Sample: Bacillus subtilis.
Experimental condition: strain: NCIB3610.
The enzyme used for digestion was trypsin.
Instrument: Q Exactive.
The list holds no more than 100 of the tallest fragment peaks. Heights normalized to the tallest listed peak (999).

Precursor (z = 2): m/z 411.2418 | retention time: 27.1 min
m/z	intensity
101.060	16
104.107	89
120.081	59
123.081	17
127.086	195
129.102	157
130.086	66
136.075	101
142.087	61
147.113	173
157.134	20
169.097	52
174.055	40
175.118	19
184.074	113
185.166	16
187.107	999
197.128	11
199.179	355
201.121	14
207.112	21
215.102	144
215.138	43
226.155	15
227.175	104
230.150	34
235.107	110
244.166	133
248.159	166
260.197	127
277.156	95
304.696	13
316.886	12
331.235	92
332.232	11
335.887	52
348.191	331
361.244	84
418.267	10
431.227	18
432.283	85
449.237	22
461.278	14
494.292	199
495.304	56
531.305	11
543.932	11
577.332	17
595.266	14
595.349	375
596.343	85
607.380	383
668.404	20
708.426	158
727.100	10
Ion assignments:
  129.102 y1-18
  130.086 y1-17
  136.075 imm(Y)
  147.113 y1
  187.107 a2
  207.112 int. YA-28
  215.102 b2
  235.107 int. YA
  260.197 y2
  277.156 int. IY
  331.235 y3
  348.191 int. IYA
  461.278 int. IYAI
  494.292 y4
  607.380 y5
Possible identities:
#1 DVIYAIK (prob. 98%)
Formula: C39H64N8O11
Monoisotopic mass: 820.4695 Da
Mass error: -0.5 ppm
Explained intensity: 53%
Cleavages seen: 5 of 6
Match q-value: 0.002
Protein's organism: Bacillus subtilis
Stretches of unproven order: D1-V2